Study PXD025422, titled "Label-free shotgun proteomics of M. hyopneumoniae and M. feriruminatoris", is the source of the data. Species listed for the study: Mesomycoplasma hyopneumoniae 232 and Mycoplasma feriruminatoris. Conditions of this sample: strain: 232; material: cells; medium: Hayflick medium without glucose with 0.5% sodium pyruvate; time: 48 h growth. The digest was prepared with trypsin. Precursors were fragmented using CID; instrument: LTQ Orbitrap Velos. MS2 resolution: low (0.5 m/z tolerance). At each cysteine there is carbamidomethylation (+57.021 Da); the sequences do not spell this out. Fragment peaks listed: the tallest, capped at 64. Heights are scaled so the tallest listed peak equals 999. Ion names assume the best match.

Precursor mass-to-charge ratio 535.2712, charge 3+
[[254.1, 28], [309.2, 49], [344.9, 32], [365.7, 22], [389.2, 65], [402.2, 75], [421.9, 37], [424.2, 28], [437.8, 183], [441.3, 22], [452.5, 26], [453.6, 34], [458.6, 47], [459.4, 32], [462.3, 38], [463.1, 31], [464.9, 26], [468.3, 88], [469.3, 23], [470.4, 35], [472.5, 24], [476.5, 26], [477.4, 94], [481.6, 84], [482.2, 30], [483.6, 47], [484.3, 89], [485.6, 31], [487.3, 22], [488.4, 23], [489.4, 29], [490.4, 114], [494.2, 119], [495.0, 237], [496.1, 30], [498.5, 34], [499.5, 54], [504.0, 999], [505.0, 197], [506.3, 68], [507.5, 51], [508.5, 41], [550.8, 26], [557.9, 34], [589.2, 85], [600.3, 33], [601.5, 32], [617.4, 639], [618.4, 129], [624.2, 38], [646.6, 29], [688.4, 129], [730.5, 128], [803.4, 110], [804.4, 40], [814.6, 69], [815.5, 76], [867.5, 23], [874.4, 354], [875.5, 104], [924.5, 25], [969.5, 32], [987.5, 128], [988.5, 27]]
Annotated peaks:
617.4: y5
730.5: y6 +L
589.2: b5
688.4: b6 +V
803.4: b7 +D
402.2: b7^2+
874.4: b8 +A
437.8: b8^2+
987.5: b9 +L
494.2: b9^2+
969.5: b9-18
490.4: a4
618.4: y5 isotope
804.4: b7 isotope
875.5: b8 isotope
988.5: b9 isotope
Call: M(ox)LQEAVDALIDNQK (99%)
PTMs: oxidation on M1; Molecular formula: C67H114N18O25S; Precursor error: -0.3 ppm; Backbone bonds with an ion: 5 of 13; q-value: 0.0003; From protein: DNA-directed RNA polymerase subunit beta' (rpoC, Q5ZZS2); Precursor neutral mass: 1602.792 Da; Stretches of unproven order: M1-A5, I10-K14